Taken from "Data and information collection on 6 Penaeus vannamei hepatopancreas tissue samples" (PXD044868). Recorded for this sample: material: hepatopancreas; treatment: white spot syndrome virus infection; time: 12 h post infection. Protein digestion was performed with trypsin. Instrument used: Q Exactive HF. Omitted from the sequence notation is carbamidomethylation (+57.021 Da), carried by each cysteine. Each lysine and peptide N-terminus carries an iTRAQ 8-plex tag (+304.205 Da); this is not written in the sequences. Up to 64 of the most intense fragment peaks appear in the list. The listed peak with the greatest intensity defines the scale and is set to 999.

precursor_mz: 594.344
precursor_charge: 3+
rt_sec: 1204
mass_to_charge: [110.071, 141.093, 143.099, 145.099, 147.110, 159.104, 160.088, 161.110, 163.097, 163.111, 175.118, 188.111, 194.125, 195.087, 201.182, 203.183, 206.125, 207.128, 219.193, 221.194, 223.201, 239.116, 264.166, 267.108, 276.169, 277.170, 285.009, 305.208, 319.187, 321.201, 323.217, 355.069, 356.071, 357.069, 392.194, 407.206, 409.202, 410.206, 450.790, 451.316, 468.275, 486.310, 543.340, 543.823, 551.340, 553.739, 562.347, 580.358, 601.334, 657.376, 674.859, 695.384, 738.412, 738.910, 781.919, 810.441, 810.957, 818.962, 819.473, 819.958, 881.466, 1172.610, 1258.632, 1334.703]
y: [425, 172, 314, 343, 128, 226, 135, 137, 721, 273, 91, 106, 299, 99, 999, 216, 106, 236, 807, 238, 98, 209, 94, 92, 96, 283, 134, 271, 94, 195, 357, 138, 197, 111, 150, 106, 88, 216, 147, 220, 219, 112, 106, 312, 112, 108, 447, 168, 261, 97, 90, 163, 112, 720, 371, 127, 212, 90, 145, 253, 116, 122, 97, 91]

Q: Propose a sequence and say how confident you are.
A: YKADDEK - confident

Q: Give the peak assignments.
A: 450.790 b2^2+, 451.316 y1, 468.275 b1, 486.310 b3^2+, 543.823 b4^2+, 562.347 y2-H2O, 580.358 y2, 601.334 b5^2+, 657.376 y6^2+, 695.384 y3

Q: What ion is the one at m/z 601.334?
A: m/z 601.334, ion b5^2+, the first 5 residues (YKADD), charge 2+.

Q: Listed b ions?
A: b1, b2, b3, b4 and b5.

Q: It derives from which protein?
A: Heat shock 70 kDa protein cognate 4 (C7M84_020402, A0A423SC79), residues 538 to 544; it is shared, with other genes numbering 1.